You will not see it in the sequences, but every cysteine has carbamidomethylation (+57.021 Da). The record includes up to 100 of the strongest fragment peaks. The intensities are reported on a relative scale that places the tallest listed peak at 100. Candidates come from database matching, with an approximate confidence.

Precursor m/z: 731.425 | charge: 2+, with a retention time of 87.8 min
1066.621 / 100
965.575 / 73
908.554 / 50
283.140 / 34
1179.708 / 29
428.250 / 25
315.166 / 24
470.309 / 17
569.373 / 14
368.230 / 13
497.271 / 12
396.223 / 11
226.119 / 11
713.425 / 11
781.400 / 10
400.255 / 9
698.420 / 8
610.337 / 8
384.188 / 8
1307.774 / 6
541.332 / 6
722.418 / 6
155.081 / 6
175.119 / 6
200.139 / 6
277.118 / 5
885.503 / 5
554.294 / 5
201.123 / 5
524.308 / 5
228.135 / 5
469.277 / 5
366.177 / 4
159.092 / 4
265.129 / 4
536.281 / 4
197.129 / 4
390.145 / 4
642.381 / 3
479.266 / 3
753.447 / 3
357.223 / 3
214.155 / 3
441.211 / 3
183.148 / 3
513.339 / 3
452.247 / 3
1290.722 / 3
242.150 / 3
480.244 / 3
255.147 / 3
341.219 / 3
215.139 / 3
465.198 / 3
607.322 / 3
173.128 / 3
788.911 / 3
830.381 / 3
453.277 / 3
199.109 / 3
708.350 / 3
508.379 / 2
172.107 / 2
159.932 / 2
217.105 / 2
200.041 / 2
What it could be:
1. GPQITGPIEVPVVR (near certain)
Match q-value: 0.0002
Precursor neutral mass: 1460.835 Da
Peak annotations:
155.081,b2
175.119,y1
197.129,internal VP
214.155,internal QI-CO
215.139,internal IT
226.119,internal PQ
242.150,internal QI
255.147,a3
265.129,b3-H2O
283.140,b3
368.230,a4
396.223,b4
453.277,y4-NH3
469.277,a5
470.309,y4
479.266,b5-H2O
480.244,b5-NH3
497.271,b5
536.281,b6-H2O
554.294,b6
569.373,y5
698.420,y6
722.418,precursor-H2O^2+
908.554,y8
965.575,y9
1066.621,y10
1179.708,y11
1307.774,y12

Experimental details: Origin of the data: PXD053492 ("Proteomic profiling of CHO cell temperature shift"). Organism(s): Cricetulus griseus. Experimental condition: strain: CHO-K1 (monoclonal antibody producing); material: cells; medium: SFM-II; treatment: 37 °C (no shift). Peptides were produced with trypsin as the protease. Note that the data were acquired on Orbitrap Eclipse with HCD fragmentation.